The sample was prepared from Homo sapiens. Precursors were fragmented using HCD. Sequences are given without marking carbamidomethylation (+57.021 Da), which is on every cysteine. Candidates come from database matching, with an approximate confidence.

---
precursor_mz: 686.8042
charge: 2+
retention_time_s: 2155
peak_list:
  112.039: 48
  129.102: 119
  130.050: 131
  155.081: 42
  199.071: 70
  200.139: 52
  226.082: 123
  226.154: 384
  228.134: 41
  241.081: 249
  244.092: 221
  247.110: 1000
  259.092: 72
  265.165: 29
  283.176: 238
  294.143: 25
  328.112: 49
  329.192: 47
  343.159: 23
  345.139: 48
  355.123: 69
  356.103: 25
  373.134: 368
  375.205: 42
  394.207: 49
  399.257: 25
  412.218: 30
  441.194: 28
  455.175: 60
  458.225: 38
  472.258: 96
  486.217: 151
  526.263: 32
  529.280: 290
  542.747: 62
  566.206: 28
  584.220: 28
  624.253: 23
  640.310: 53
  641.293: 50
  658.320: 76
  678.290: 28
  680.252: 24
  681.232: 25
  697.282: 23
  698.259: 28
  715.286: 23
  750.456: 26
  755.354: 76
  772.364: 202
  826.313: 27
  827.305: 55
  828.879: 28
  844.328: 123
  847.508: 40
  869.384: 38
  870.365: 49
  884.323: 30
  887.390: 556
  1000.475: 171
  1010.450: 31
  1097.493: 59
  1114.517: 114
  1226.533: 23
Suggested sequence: (+42.01)-SENLDNEGPKPM
Certainty: confident
Modified residues: acetylation on the N-terminus
Precursor mass error: -2.8 ppm
Share of listed intensity explained: 85%
Cleavages seen: 10 of 11
Protein match: tRNA (uracil-5-)-methyltransferase homolog A (TRMT2A, Q8IZ69)
Protein positions: 2-13
Interpreted peaks:
* 130.050 = b1
* 155.081 = int. GP
* 200.139 = int. NL-CO
* 226.082 = int. EN-H2O
* 226.154 = int. PK
* 228.134 = int. NL
* 241.081 = b2-H2O
* 244.092 = int. EN
* 247.110 = y2
* 259.092 = b2
* 283.176 = int. GPK
* 343.159 = int. NLD
* 345.139 = a3
* 355.123 = b3-H2O
* 373.134 = b3
* 375.205 = y3
* 412.218 = int. EGPK
* 458.225 = a4
* 472.258 = y4
* 486.217 = b4
* 529.280 = y5
* 584.220 = b5-NH3
* 640.310 = y6-H2O
* 641.293 = y6-NH3
* 658.320 = y6
* 678.290 = prec-NH3^2
* 697.282 = b6-H2O
* 698.259 = b6-NH3
* 715.286 = b6
* 772.364 = y7
* 826.313 = b7-H2O
* 827.305 = b7-NH3
* 844.328 = b7
* 869.384 = y8-H2O
* 870.365 = y8-NH3
* 884.323 = b8-NH3
* 887.390 = y8
* 1000.475 = y9
* 1097.493 = y10-NH3
* 1114.517 = y10
* 1226.533 = y11-NH3